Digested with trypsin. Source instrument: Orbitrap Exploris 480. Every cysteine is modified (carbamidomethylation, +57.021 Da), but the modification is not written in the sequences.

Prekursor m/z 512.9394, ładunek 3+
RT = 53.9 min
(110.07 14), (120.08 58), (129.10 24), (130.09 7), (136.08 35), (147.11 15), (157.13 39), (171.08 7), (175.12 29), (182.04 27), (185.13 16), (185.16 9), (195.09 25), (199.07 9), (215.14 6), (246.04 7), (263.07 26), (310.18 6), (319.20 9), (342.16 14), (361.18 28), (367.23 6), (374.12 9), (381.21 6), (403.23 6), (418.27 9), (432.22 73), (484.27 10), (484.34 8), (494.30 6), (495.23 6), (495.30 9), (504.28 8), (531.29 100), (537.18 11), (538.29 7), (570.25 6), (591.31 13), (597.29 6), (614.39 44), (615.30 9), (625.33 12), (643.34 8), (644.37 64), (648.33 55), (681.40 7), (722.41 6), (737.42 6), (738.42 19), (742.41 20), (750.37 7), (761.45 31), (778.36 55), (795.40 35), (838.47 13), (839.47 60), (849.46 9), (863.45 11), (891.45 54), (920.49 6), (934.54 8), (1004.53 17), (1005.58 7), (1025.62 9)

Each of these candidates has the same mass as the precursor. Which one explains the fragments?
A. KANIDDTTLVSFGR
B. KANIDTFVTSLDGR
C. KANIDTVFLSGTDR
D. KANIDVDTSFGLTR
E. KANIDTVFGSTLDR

The answer is E. Per candidate, the matched b and y ions number 1 for A, 3 for B, 5 for C, 1 for D and 8 for E.

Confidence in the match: very high, 99%
Assignments:
immonium F	120.08
y1	175.12
y3	403.23
y4	504.28
y5	591.31
b6-H2O	625.33
b6	643.34
y6	648.33
b7	742.41
y7	795.40
Apparently also in the isolation window: DM[Oxidation]FPVVATK, charge 2, m/z 512.26; its peaks: y1 147.11, b2 263.07, y3 319.20, y4 418.27, y6 614.39, y7 761.45